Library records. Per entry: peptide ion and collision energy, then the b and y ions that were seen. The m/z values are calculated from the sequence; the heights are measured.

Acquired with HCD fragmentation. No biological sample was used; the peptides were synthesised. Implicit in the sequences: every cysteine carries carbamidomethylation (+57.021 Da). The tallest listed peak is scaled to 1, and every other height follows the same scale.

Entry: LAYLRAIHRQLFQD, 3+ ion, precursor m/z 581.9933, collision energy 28
```
134.045 0.16 [y1]
185.128 0.24 [b2]
262.103 0.16 [y2]
409.172 0.08 [y3]
469.782 0.04 [b8^2]
547.833 0.08 [b9^2]
611.862 0.12 [b10^2]
668.404 0.36 [b11^2]
698.894 0.16 [y11^2]
741.938 1.00 [b12^2]
780.426 0.96 [y12^2]
805.968 0.36 [b13^2]
815.944 0.76 [y13^2]
```

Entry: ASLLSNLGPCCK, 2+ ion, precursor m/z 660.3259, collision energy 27
```
147.113 0.04 [y1]
159.076 0.05 [b2]
272.160 0.24 [b3]
307.143 0.10 [y2]
385.245 0.10 [b4]
467.174 0.03 [y3]
468.207 0.02 [y8^2]
472.277 0.03 [b5]
524.749 0.06 [y9^2]
564.227 0.37 [y4]
581.291 0.06 [y10^2]
586.320 0.04 [b6]
621.248 0.92 [y5]
699.404 0.10 [b7]
734.332 0.23 [y6]
756.425 0.03 [b8]
848.375 0.31 [y7]
935.407 1.00 [y8]
1048.491 0.32 [y9]
1161.575 0.04 [y10]
```

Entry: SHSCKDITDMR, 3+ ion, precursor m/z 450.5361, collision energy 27
```
175.119 0.11 [y1]
225.098 0.59 [b2]
300.632 0.03 [b5^2]
306.159 1.00 [y2]
312.130 0.08 [b3]
318.163 0.01 [y5^2]
358.145 0.37 [b6^2]
414.687 0.13 [b7^2]
421.186 0.20 [y3]
439.724 0.04 [y7^2]
465.211 0.03 [b8^2]
472.161 0.05 [b4]
519.739 0.08 [y8^2]
522.234 0.70 [y4]
522.724 0.23 [b9^2]
563.255 0.56 [y9^2]
600.256 0.07 [b5]
631.784 0.02 [y10^2]
635.318 0.27 [y5]
715.283 0.13 [b6]
750.345 0.28 [y6]
878.440 0.08 [y7]
```

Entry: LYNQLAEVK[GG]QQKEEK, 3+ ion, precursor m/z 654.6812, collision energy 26
```
147.113 0.01 [y1]
276.155 0.02 [y2]
277.155 0.14 [b2]
391.198 0.03 [b3]
405.198 0.01 [y3]
516.278 0.01 [y7^2]
519.256 0.03 [b4]
533.293 0.01 [y4]
565.812 0.03 [y8^2]
630.333 0.04 [y9^2]
632.340 0.02 [b5]
661.352 0.01 [y5]
665.852 0.24 [y10^2]
722.394 0.26 [y11^2]
786.423 0.17 [y12^2]
789.410 0.02 [y6]
843.444 1.00 [y13^2]
843.944 0.76 [b13^2]
924.976 0.28 [y14^2]
1031.548 0.02 [y7]
1130.616 0.02 [y8]
1259.659 0.01 [y9]
1330.696 0.02 [y10]
```

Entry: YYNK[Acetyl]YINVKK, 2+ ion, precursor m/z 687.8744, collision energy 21
```
147.113 0.28 [y1]
275.208 0.30 [y2]
327.134 0.32 [b2]
441.177 0.09 [b3]
488.319 0.24 [y4]
524.811 1.00 [y8^2]
601.403 0.19 [y5]
606.343 0.52 [y9^2]
611.282 0.19 [b4]
764.466 0.55 [y6]
887.430 0.10 [b6]
934.572 0.25 [y7]
1048.615 0.81 [y8]
1100.541 0.23 [b8]
1228.636 0.06 [b9]
```

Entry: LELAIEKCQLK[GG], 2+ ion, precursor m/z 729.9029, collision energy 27
```
243.134 0.89 [b2]
261.156 1.00 [y1]
356.218 0.53 [b3]
374.240 0.25 [y2]
427.255 0.65 [b4]
552.298 0.17 [y8^2]
608.840 0.56 [y9^2]
673.361 0.36 [y10^2]
790.424 0.38 [y5]
919.467 0.72 [y6]
1032.551 0.76 [y7]
1085.566 0.36 [b9]
1103.588 0.70 [y8]
1198.650 0.48 [b10]
1216.672 0.54 [y9]
```

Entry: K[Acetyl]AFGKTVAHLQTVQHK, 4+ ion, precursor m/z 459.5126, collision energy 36
```
147.113 0.55 [y1]
242.150 1.00 [b2]
284.172 0.76 [y2]
389.218 0.56 [b3]
412.230 0.26 [y3]
427.248 0.05 [y7^2]
446.240 0.15 [b4]
482.944 0.05 [y13^3]
491.777 0.32 [b9^2]
495.778 0.43 [y8^2]
511.299 0.23 [y4]
531.296 0.42 [y9^2]
531.967 0.05 [y14^3]
548.319 0.04 [b10^2]
574.335 0.04 [b5]
580.830 0.15 [y10^2]
612.346 0.64 [y5]
631.354 0.35 [y11^2]
675.382 0.21 [b6]
723.912 0.12 [y13^2]
740.405 0.37 [y6]
774.451 0.06 [b7]
845.488 0.19 [b8]
853.489 0.49 [y7]
982.547 0.06 [b9]
990.548 0.15 [y8]
1061.585 0.15 [y9]
```

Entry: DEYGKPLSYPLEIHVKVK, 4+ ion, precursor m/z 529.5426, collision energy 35
```
147.113 0.32 [y1]
245.077 0.73 [b2]
246.181 0.17 [y2]
305.705 0.13 [y5^2]
354.894 0.27 [y9^3]
362.247 0.13 [y6^2]
374.276 0.16 [y3]
408.140 0.03 [b3]
409.248 0.05 [y10^3]
426.769 0.05 [y7^2]
465.162 0.02 [b4]
473.345 0.15 [y4]
483.311 0.16 [y8^2]
508.305 0.17 [y13^3]
531.837 1.00 [y9^2]
551.003 0.04 [y14^3]
570.010 0.03 [y15^3]
593.257 0.01 [b5]
610.404 0.19 [y5]
613.369 0.12 [y10^2]
624.365 0.15 [y16^3]
656.885 0.13 [y11^2]
690.309 0.01 [b6]
713.427 0.05 [y12^2]
723.488 0.10 [y6]
761.953 0.34 [y13^2]
852.530 0.14 [y7]
854.511 0.02 [y15^2]
890.425 0.04 [b8]
965.614 0.07 [y8]
1062.667 0.19 [y9]
1225.730 0.01 [y10]
```

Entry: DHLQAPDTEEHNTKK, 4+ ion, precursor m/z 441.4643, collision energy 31
```
147.113 0.39 [y1]
247.622 0.13 [b4^2]
253.093 0.62 [b2]
275.208 0.11 [y2]
283.140 0.03 [b5^2]
314.182 0.05 [y5^2]
366.177 0.65 [b3]
376.255 0.03 [y3]
378.704 0.04 [y6^2]
400.195 0.23 [y10^3]
423.874 0.02 [y11^3]
490.298 0.09 [y4]
493.749 0.31 [y8^2]
494.236 1.00 [b4]
504.255 0.04 [y13^3]
539.581 0.03 [b14^3]
551.262 0.49 [y9^2]
565.273 0.33 [b5]
599.789 0.75 [y10^2]
627.357 0.13 [y5]
635.307 0.03 [y11^2]
756.400 0.10 [y6]
885.442 0.06 [y7]
986.490 0.09 [y8]
1101.517 0.05 [y9]
```